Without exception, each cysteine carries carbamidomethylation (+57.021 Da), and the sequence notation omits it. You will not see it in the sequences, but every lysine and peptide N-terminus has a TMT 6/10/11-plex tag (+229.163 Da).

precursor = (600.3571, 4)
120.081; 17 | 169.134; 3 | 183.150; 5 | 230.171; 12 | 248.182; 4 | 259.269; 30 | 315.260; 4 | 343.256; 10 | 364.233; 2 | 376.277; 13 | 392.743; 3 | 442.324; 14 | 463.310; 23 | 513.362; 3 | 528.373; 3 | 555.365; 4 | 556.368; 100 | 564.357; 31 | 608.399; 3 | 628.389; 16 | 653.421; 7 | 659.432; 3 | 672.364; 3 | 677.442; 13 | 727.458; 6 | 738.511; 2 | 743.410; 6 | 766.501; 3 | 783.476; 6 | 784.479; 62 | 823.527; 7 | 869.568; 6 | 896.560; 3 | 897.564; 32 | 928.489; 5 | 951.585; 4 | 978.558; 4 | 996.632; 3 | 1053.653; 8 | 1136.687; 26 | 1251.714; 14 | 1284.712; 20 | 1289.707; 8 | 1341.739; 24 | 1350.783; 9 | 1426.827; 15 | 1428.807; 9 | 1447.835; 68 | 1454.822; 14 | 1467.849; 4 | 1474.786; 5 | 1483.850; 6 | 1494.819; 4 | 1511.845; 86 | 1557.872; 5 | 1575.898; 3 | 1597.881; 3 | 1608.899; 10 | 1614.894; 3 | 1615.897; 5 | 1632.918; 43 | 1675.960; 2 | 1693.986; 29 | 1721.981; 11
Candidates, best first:
- IVNPLGQPVDGLGPILTSK, carrying a sodium ion in place of a proton (+21.982 Da) at an undetermined site (90%)
Organism: Bacillus subtilis
What each peak is:
120.081; 17 "?" | 169.134; 3 "?" | 183.150; 5 "?" | 230.171; 12 "tag ion" | 248.182; 4 "?" | 259.269; 30 "?" | 315.260; 4 "a1" | 343.256; 10 "b1" | 364.233; 2 "?" | 376.277; 13 "y1" | 392.743; 3 "?" | 442.324; 14 "b2" | 463.310; 23 "y2" | 513.362; 3 "?" | 528.373; 3 "a3" | 555.365; 4 "?" | 556.368; 100 "b3" | 564.357; 31 "y3" | 608.399; 3 "?" | 628.389; 16 "?" | 653.421; 7 "b4" | 659.432; 3 "y4-H2O" | 672.364; 3 "?" | 677.442; 13 "y4" | 727.458; 6 "?" | 738.511; 2 "a5" | 743.410; 6 "?" | 766.501; 3 "b5" | 783.476; 6 "?" | 784.479; 62 "?" | 823.527; 7 "b6" | 869.568; 6 "y6-H2O" | 896.560; 3 "?" | 897.564; 32 "?" | 928.489; 5 "?" | 951.585; 4 "b7" | 978.558; 4 "?" | 996.632; 3 "?" | 1053.653; 8 "?" | 1136.687; 26 "?" | 1251.714; 14 "y10" | 1284.712; 20 "b10" | 1289.707; 8 "?" | 1341.739; 24 "b11" | 1350.783; 9 "y11" | 1426.827; 15 "a12" | 1428.807; 9 "?" | 1447.835; 68 "y12" | 1454.822; 14 "b12" | 1467.849; 4 "?" | 1474.786; 5 "?" | 1483.850; 6 "a13" | 1494.819; 4 "b13-NH3" | 1511.845; 86 "b13" | 1557.872; 5 "?" | 1575.898; 3 "y13" | 1597.881; 3 "?" | 1608.899; 10 "b14" | 1614.894; 3 "?" | 1615.897; 5 "y14-NH3" | 1632.918; 43 "y14" | 1675.960; 2 "?" | 1693.986; 29 "a15" | 1721.981; 11 "b15"

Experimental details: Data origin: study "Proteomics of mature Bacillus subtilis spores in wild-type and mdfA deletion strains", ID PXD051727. The sample was sourced from Bacillus subtilis PY79. Sample conditions: strain: PY79; material: mature spores; extract: high pH reversed-phase peptide fraction; fraction: 7. Digestion: trypsin. These spectra were measured on Orbitrap Fusion.